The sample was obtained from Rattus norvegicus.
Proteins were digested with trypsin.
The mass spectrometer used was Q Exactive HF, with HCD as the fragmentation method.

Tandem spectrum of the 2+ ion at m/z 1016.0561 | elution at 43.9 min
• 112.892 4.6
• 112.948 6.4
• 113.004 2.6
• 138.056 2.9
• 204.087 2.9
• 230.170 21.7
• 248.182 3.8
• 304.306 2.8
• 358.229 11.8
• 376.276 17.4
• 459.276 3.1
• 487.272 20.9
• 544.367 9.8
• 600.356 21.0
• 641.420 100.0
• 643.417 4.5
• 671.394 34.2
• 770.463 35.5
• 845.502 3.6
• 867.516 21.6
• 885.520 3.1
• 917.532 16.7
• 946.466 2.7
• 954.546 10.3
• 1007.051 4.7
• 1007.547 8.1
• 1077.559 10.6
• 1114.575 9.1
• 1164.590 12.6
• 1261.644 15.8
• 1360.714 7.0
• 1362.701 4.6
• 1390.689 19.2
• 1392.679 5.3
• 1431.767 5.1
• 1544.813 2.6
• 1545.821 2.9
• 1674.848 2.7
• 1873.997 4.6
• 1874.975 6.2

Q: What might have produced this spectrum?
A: (+229.16)-QELAVFC(+57.02)SPEPPAK(+229.16)
Confidence: 99%
Next best: none close

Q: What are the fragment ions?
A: tag ion 230.170 | b1 358.229 | y1 376.276 | a2 459.276 | b2 487.272 | y3 544.367 | b3 600.356 | y4 641.420 | b4 671.394 | b5 770.463 | y6 867.516 | b6 917.532 | y7 954.546 | parent-18(2+) 1007.051 | parent-17(2+) 1007.547 | b7 1077.559 | y8 1114.575 | b8 1164.590 | b9 1261.644 | y10 1360.714 | a10 1362.701 | b10 1390.689

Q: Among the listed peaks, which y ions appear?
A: y1, y3, y4, y6, y7, y8 and y10.